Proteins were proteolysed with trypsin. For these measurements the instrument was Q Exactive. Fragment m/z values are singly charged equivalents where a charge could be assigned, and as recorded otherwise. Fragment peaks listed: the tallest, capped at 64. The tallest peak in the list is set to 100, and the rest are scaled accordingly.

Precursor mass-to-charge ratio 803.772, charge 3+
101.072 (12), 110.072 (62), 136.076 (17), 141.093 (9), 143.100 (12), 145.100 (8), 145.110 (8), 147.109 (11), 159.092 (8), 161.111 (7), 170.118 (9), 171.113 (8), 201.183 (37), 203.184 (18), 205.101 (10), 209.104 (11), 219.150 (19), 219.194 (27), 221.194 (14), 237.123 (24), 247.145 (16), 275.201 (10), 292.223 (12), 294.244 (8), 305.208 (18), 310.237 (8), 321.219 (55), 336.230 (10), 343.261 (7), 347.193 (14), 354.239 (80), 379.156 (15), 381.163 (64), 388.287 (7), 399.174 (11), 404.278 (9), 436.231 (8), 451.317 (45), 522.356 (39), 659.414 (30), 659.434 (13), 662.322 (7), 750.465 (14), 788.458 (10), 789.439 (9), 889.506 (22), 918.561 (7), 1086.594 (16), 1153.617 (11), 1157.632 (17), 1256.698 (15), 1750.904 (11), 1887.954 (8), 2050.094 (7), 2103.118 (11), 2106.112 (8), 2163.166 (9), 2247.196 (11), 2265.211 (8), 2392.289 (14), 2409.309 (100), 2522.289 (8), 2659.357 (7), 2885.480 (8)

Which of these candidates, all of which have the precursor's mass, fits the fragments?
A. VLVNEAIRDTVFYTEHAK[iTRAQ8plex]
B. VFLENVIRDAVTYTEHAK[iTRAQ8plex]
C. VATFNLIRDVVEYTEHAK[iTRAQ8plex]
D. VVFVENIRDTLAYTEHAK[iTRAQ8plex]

B, that is, VFLENVIRDAVTYTEHAK[iTRAQ8plex]. Ion matches (b and y): 7 for A, 14 for B, 8 for C and 7 for D.

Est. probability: 99%
Labelled peaks: prec 2409.31, imm. H 110.07, y1 451.32, y2 522.36, y3 659.41, y5 889.51, a2 219.15, b10 1157.63, imm. Y 136.08, b2 247.15, b9 1086.59, b11 1256.70, b15 1750.90, y7 1153.62, y4 788.46, y16 2163.17, b16 1887.95, y15 2050.09